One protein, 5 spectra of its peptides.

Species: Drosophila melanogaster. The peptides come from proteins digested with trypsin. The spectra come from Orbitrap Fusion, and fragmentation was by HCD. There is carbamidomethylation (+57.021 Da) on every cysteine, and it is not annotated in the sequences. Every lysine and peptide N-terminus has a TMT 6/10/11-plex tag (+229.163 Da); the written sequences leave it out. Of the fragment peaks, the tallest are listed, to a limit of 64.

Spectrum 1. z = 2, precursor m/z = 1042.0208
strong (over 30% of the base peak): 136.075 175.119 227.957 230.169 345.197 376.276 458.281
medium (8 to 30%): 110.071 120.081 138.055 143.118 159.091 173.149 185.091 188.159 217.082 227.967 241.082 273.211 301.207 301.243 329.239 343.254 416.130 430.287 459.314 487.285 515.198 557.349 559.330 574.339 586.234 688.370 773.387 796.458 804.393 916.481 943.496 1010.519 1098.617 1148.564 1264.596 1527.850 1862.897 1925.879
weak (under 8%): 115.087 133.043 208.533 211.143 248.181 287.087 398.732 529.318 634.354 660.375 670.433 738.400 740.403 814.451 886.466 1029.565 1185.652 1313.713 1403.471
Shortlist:
1) DLTELDLWDDDM[+15.9949]K (0.99)
Assigned peaks: 230.169 whole tag | 376.276 y1 | 458.281 b2 | 345.197 b1 | 916.481 b6 | 159.091 imm W | 559.330 b3 | 688.370 b4 | 459.314 y2-CH4SO | 430.287 a2 | 804.393 y5-CH4SO | 574.339 y3-CH4SO | 1029.565 b7 | 660.375 a4

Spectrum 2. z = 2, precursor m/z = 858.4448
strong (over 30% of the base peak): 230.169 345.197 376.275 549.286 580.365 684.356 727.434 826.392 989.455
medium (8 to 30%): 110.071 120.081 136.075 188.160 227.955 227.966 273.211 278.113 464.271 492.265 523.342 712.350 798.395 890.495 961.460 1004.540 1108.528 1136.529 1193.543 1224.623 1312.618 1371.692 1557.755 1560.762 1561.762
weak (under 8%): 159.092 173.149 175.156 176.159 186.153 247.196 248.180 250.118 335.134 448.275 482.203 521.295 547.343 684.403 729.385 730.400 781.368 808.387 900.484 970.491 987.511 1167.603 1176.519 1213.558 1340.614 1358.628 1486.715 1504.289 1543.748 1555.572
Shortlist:
1) DFGYNYFGFK (0.99)
Assigned peaks: 230.169 whole tag | 345.197 b1 | 826.392 b5 | 580.365 y3 | 549.286 b3 | 376.275 y1 | 727.434 y4 | 684.356 a4 | 989.455 b6 | 712.350 b4 | 961.460 a6 | 120.081 imm F | 890.495 y5 | 492.265 b2 | 464.271 a2 | 798.395 a5 | 1136.529 b7 | 136.075 imm Y | 1004.540 y6 | 1193.543 b8 | 523.342 y2 | 1108.528 a7 | 1224.623 y8 | 1312.618 a9 | 1371.692 y9 | 278.113 int. YN | 1340.614 b9 | 808.387 b5-H2O | 482.203 int. FGYN | 335.134 int. GYN | 1167.603 y7 | 987.511 y6-NH3 | 521.295 a3 | 250.118 int. YN-CO | 1176.519 b8-NH3

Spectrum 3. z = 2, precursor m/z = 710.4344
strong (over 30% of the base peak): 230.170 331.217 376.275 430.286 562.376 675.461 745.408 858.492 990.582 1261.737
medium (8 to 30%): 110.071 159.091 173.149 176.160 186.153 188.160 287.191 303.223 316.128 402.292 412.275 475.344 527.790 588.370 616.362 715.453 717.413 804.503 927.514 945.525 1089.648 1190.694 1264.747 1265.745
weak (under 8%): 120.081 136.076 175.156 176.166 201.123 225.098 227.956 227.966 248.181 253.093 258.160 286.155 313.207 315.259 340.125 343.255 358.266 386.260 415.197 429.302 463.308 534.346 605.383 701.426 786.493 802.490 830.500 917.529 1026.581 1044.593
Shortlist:
1) TVWEISVK (0.99)
Assigned peaks: 230.170 whole tag | 745.408 b4 | 331.217 b1 | 562.376 y3 | 376.275 y1 | 430.286 b2 | 990.582 y6 | 675.461 y4 | 858.492 b5 | 804.503 y5 | 945.525 b6 | 402.292 a2 | 303.223 a1 | 616.362 b3 | 717.413 a4 | 475.344 y2 | 1089.648 y7 | 927.514 b6-H2O | 588.370 a3 | 316.128 int. WE | 159.091 imm W | 412.275 b2-H2O | 830.500 a5 | 786.493 y5-H2O | 258.160 int. VW-CO | 286.155 int. VW | 1026.581 b7-H2O | 1044.593 b7 | 917.529 a6 | 415.197 int. VWE | 701.426 precursor-H2O(2+) | 201.123 int. IS | 358.266 y1-H2O

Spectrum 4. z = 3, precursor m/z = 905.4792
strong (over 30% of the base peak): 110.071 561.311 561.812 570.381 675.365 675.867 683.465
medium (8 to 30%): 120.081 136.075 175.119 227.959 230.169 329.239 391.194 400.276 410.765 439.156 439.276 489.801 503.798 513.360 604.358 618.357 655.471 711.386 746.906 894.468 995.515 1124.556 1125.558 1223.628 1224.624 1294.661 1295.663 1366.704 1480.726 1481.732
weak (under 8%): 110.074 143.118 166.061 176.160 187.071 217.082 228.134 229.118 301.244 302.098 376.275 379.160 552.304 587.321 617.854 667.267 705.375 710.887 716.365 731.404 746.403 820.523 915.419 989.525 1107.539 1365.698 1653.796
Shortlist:
1) VAIGIHGEDIDAAVETYNLLSER (0.99)
Assigned peaks: 110.071 imm H | 570.381 b4 | 683.465 b5 | 675.867 b11(2+) M+1 | 561.311 b9(2+) | 675.365 b11(2+) | 410.765 b6(2+) | 175.119 y1 | 439.276 b7(2+) | 439.156 int. HGED | 1481.732 y13 M+1 | 230.169 whole tag | 400.276 b2 | 503.798 b8(2+) | 1124.556 y9 | 995.515 y8 | 655.471 a5 | 1295.663 y11 M+1 | 513.360 b3 | 746.906 b13(2+) M+1 | 1223.628 y10 | 1480.726 y13 | 329.239 b1 | 1294.661 y11 | 391.194 y3 | 894.468 y7 | 136.075 imm Y | 710.887 b12(2+) | 820.523 b6 | 746.403 b13(2+) | 617.854 b10(2+) | 731.404 y6 | 302.098 int. GED | 552.304 b9-H2O(2+) | 187.071 int. GE | 301.244 a1 | 1365.698 y12 | 1107.539 y9-NH3 | 379.160 int. TYN | 229.118 int. DI | 217.082 int. SE | 228.134 int. NL

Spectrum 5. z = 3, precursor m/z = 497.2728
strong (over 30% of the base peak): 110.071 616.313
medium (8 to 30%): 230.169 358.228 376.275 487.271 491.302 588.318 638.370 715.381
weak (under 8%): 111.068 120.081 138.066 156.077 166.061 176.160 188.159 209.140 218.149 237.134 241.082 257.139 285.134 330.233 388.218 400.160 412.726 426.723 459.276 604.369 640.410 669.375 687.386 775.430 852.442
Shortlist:
1) QEEVHFDK (0.99)
Assigned peaks: 110.071 imm H | 616.313 b3 | 638.370 y3 | 376.275 y1 | 487.271 b2 | 491.302 y2 | 230.169 whole tag | 715.381 b4 | 588.318 a3 | 358.228 b1 | 120.081 imm F | 687.386 a4 | 388.218 y4(2+) | 459.276 a2 | 257.139 int. HF-CO | 775.430 y4 | 285.134 int. HF | 330.233 a1 | 237.134 int. VH | 426.723 b5(2+) | 852.442 b5 | 209.140 int. VH-CO | 400.160 int. HFD

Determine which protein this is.
Ribonucleoside-diphosphate reductase large subunit (RnrL, P48591).

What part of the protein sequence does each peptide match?
QEEVHFDK (21-28), DFGYNYFGFK (151-160), VAIGIHGEDIDAAVETYNLLSER (185-207), DLTELDLWDDDMK (655-667), TVWEISVK (693-700).

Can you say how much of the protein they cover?
62 of 812 residues; coverage 8%.